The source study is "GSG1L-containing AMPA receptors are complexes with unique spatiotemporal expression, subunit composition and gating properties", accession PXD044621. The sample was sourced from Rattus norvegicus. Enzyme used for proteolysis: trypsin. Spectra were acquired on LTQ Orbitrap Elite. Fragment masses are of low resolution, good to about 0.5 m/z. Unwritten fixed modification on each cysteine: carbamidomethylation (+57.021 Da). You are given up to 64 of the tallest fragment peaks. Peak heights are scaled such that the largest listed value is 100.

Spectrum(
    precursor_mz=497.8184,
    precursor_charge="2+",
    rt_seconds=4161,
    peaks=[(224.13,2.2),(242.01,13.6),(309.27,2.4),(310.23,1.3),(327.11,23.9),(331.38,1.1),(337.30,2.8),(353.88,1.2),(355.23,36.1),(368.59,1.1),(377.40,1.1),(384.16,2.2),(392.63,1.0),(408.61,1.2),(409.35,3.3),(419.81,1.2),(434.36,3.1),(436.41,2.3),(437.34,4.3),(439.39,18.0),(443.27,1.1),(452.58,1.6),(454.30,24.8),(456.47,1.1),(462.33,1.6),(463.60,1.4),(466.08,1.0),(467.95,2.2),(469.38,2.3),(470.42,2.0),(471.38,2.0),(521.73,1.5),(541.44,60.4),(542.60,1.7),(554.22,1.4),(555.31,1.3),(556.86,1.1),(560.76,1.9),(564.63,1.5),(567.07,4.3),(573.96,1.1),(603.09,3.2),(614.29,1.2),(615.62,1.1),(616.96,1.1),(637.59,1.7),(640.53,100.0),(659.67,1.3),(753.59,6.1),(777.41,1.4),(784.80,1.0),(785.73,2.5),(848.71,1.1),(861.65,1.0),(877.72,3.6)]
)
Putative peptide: (fo)-VNIVPILAK, tentative, 45%; else (fo)-VNIVPLIAK, tentative, 45%; else something unlisted, doubtful, 10%
Leucine and isoleucine cannot be told apart here.
Ions assigned (best match):
y6: 640.53
y5: 541.44
b3: 355.23
b4: 454.30
a3: 327.11
b2: 242.01
y7: 753.59
b4-17: 437.34
y8^2: 434.36
b3-18: 337.30
b4-18: 436.41
b2-18: 224.13
y5 M+1: 542.60